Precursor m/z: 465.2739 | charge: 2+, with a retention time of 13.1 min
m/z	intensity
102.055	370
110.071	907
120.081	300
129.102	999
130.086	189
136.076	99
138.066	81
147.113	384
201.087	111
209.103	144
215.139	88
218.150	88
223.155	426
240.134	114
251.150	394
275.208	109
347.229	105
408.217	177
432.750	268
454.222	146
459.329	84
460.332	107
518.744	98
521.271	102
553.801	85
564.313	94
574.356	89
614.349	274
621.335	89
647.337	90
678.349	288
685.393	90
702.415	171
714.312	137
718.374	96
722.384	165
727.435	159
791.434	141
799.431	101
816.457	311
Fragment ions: y1+ +K (147.113), y3+ +TV (347.229), y5+ +QV (574.356), y6+ +Q (702.415), y7+ +N (816.457), y1-H2O+ (129.102), y1-NH3+ (130.086), y4-NH3++ (215.139), y6-NH3+ (685.393), y7-NH3+ (799.431)
Likeliest peptide: INQQVTVK
Probability: 99%
Formula: C40H72N12O13
Taxon: Streptomyces albidoflavus

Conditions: Digestion of the proteins employed trypsin. Acquisition details: instrument Orbitrap Exploris 480, fragmentation HCD.